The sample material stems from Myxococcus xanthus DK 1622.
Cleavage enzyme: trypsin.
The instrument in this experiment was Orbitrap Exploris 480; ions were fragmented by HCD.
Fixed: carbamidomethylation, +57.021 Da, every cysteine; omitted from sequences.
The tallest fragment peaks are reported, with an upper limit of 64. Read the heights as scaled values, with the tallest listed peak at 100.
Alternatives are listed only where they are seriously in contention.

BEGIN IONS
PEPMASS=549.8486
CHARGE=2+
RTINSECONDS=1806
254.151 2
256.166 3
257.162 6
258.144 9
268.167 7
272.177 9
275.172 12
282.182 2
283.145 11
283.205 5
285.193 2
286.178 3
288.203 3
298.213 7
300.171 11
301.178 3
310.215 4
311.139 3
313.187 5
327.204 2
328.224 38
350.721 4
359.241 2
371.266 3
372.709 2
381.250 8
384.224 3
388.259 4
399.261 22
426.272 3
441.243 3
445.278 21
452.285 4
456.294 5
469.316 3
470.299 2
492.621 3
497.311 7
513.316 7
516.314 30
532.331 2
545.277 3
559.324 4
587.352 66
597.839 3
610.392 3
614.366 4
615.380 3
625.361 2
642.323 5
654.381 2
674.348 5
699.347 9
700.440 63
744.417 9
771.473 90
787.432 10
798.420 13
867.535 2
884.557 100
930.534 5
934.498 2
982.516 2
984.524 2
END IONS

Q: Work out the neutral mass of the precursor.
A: The calculation (m/z − 1.00728) × 2 returns 1097.683 Da.

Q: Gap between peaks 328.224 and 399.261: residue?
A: The match is alanine (A): gap 71.037, residue mass 71.037.

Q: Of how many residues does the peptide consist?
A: Its length is 11 residues.

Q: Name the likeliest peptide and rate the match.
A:
  TLLAIAAGLQK (99%)

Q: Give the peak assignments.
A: 256.166 is internal AIA; 257.162 is y2-H2O; 258.144 is y2-NH3; 275.172 is y2; 298.213 is internal LLA; 310.215 is b3-H2O; 313.187 is internal IAAG; 327.204 is internal AIAA; 328.224 is b3; 350.721 is y7^2+; 371.266 is a4; 381.250 is b4-H2O; 388.259 is y3; 399.261 is b4; 445.278 is y4; 516.314 is y5; 587.352 is y6; 700.440 is y7; 771.473 is y8; 867.535 is y9-NH3; 884.557 is y9
Another precursor seems to contribute: YFLDGLVDR (2+), giving 311.139 is b2; 559.324 is y5; 674.348 is y6; 787.432 is y7; 934.498 is y8